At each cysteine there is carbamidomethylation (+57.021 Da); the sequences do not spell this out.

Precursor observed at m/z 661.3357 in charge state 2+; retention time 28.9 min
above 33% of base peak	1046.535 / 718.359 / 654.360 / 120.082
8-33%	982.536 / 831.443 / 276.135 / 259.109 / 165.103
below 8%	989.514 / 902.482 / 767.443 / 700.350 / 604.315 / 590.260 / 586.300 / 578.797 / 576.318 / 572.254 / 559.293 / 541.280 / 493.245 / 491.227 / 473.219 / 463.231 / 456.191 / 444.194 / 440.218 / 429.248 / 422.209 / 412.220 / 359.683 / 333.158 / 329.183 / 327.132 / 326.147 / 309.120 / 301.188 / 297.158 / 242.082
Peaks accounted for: y3 = 422.209, y4 = 493.245, y6 = 718.359, y6++ = 359.683, y7 = 831.443, y8 = 902.482, y9 = 989.514, y10 = 1046.535, b2 = 276.135, b3 = 333.158, b5 = 491.227, b6 = 604.315, y4-CH4SO = 429.248, y6-CH4SO = 654.360, y7-CH4SO = 767.443, y10-CH4SO = 982.536, y11-H2O++ = 578.797, b2-NH3 = 259.109, b5-H2O = 473.219, b6-H2O = 586.300, a5 = 463.231, a6 = 576.318, internal PQA = 297.158, internal GSAI = 329.183, internal PQAM[Oxidation] = 444.194, internal PQAM[Oxidation]Q = 572.254, imm(F) = 120.082
Assignment: FQGSAIPQAM[Oxidation]QK
Match probability: 99%
Alternative assignments: n/a
Modified residues: oxidation on M10
Intensity explained: 84%
Bond coverage: 7 of 11
Organism: Homo sapiens
Stretches of unproven order: F1-Q2, P7-Q8, M10-K12

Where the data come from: In terms of species, the sample is from Homo sapiens. Fragmentation | HCD.